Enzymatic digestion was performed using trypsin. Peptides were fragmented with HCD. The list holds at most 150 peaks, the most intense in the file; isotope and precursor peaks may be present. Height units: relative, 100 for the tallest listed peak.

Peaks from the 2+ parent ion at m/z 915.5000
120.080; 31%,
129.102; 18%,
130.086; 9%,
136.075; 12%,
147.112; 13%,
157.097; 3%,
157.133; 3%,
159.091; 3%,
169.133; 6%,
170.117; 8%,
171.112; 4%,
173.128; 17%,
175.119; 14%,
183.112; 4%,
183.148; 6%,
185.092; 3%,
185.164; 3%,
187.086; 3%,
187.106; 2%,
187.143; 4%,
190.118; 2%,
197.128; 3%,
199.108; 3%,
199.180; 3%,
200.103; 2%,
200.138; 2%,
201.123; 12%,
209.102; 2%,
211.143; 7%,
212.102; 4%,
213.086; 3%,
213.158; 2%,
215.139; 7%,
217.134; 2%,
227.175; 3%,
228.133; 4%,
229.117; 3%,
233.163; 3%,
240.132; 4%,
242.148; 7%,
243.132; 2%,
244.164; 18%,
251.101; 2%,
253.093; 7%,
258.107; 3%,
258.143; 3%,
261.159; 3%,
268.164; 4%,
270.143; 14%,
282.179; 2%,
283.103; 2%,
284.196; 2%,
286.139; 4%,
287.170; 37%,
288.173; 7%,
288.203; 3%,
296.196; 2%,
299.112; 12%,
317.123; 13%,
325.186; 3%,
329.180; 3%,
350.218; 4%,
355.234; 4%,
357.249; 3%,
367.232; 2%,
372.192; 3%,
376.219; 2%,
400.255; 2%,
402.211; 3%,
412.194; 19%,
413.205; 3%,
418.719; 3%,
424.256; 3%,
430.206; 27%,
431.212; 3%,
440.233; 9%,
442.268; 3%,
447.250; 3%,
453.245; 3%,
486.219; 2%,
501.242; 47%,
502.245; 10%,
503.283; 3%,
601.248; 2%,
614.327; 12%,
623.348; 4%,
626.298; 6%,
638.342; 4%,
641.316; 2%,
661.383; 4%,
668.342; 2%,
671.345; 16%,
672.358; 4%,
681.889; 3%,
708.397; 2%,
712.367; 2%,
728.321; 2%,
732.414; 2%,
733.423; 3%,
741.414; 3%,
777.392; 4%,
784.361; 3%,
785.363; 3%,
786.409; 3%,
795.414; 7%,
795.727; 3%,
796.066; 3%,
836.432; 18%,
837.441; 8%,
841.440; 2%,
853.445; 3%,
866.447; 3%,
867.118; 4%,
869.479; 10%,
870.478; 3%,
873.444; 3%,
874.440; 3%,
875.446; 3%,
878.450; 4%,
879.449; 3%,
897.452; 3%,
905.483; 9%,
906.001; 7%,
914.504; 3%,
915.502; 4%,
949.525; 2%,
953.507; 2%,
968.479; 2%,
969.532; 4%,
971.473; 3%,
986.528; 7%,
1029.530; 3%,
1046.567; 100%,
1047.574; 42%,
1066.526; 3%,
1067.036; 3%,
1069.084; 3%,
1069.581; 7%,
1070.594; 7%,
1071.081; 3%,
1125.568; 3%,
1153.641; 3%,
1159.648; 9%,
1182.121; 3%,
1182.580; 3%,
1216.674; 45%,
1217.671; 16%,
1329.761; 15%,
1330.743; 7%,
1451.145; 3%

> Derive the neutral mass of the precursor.
Evaluating 2 × (m/z − 1.00728) gives 1828.985 Da.

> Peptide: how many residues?
17 residues in total.

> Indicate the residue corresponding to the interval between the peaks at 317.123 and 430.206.
The difference is 113.083, which corresponds to leucine or isoleucine (L/I), residue mass 113.084.

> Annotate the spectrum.
imm W at 159.091, int(LG) at 171.112, int(SL-28) at 173.128, y1 at 175.119, int(SL-18) at 183.112, int(LP-28) at 183.148, int(SL) at 201.123, int(HA) at 209.102, int(LP) at 211.143, int(ALG) at 242.148, int(GLP) at 268.164, int(LGL) at 284.196, b2-18 at 299.112, b2 at 317.123, int(LALG) at 355.234, a3 at 402.211, b3-18 at 412.194, y8^2+ at 418.719, b3 at 430.206, b3 isotope at 431.212, y4 at 440.233, b4 at 501.242, b4 isotope at 502.245, b5 at 614.327, y6 at 626.298, b6 at 671.345, y8 at 836.432, y8 isotope at 837.441, precursor^2+ at 915.502, y9 at 949.525, y10-17 at 1029.530, y10 at 1046.567, y10 isotope at 1047.574, y11 at 1159.648, y12 at 1216.674, y12 isotope at 1217.671, y13 at 1329.761

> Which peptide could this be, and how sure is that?
[Carbamyl]-WSLALGLPLPLGEHAGR (high, 99%)